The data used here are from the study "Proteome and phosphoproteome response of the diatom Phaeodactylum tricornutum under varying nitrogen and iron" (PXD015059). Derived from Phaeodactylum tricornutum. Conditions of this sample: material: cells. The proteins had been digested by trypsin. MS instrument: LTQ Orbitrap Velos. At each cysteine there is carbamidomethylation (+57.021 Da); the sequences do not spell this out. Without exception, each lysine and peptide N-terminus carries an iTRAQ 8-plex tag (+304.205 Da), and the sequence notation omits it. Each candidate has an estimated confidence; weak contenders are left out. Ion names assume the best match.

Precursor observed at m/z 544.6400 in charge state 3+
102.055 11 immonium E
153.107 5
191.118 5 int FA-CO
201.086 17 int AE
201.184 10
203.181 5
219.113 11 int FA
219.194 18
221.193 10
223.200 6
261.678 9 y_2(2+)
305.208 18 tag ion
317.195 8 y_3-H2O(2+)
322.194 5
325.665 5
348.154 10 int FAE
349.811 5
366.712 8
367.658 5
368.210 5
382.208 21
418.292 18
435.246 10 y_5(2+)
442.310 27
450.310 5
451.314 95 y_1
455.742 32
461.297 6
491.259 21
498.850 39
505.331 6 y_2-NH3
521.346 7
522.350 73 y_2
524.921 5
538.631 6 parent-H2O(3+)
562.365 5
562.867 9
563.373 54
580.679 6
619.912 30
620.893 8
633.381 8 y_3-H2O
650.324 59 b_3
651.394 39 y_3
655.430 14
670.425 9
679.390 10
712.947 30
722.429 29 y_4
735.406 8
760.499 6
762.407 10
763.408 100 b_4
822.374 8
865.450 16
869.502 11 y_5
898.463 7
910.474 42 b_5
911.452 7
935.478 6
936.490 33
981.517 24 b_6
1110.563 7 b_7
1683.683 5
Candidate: SEEIFAEAK, 99%
Mods: only the fixed ones | Theoretical neutral mass: 1630.9028 Da | Share of listed intensity explained: 52% | Cleavages seen: 6 of 8 | From protein: Uncharacterized protein (PTTT1_LOCUS9834, A0A8J9SQT4) | Location: 47-55 | Species: Phaeodactylum tricornutum